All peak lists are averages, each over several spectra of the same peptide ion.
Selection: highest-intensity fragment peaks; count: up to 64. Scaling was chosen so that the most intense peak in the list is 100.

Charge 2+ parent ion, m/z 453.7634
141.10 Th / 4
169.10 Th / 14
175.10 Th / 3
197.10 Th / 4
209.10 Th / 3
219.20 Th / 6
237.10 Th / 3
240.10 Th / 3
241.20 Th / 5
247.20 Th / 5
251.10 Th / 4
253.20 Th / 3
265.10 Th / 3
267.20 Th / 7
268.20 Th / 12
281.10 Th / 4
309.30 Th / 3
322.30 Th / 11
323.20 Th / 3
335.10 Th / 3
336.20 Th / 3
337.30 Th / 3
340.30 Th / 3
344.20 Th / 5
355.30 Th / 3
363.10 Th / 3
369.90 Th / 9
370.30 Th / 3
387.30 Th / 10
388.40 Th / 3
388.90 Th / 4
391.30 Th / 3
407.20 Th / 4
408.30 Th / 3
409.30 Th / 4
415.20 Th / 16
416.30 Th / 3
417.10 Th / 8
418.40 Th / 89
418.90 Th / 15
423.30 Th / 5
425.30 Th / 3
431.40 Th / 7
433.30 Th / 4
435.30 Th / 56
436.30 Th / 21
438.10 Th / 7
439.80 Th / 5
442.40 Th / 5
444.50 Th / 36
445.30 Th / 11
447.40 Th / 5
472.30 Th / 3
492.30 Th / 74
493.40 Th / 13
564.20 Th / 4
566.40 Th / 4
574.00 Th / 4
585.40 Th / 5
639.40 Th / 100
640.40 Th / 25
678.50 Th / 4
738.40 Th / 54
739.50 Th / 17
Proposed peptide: APVFGIFR (99%)
PTMs: none | Monoisotopic mass: 905.5123 Da | Cleavages seen: 7 of 7 | Source protein: Nuclear envelope protein ndc1 (cut11, O13961) | Organism: Schizosaccharomyces pombe | Order taken from the database: none
Assigned peaks: 141.10 -> a2, 169.10 -> b2, 175.10 -> y1, 240.10 -> a3, 268.20 -> b3, 322.30 -> y2, 369.90 -> y6(2+), 387.30 -> a4, 415.20 -> b4, 416.30 -> b4 isotope, 418.40 -> y7(2+), 435.30 -> y3, 436.30 -> y3 isotope, 444.50 -> prec-H2O(2+), 472.30 -> b5, 492.30 -> y4, 493.40 -> y4 isotope, 585.40 -> b6, 639.40 -> y5, 640.40 -> y5 isotope, 738.40 -> y6, 739.50 -> y6 isotope

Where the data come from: The sample was sourced from Schizosaccharomyces pombe. Fragmentation was done with CID. Fragments were measured at unit resolution, so match them within 0.5 m/z.